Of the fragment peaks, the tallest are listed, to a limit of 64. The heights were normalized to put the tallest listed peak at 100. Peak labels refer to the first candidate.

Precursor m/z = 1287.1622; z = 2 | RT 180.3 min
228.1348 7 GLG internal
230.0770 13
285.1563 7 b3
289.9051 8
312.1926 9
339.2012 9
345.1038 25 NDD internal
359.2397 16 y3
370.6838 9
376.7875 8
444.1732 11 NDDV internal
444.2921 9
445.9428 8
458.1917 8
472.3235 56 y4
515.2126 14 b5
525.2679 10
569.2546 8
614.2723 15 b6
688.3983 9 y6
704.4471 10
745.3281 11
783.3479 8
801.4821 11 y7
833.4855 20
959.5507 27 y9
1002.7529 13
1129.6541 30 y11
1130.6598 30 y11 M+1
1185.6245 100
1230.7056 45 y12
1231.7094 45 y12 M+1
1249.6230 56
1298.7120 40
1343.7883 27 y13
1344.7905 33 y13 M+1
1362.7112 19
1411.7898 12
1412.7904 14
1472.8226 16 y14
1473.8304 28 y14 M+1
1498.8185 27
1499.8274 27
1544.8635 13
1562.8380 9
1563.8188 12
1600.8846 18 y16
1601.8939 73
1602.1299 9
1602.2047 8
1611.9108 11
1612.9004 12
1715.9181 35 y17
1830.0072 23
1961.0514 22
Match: GINDDVMIDGAEITGLGTLTDIAIR, 99%
PTMs: none; Molecular formula: C109H185N29O40S; Precursor mass error: +1.7 ppm; Intensity explained: 44%; Bonds covered: 14 of 24; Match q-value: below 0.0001; Organism: Chlorobaculum tepidum; Order not shown by the fragments: G1-N3, M7-I8, G10-A11, G15-L16, G17-T18, T20-D21, A23-R25

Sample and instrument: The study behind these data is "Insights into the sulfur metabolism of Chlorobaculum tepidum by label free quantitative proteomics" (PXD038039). The sample analysed here came from Chlorobaculum tepidum TLS. Sample details: material: whole cell lysate; time: 40 hours post incubation. The protein sample was treated with trypsin for digestion. Fragmentation used: HCD.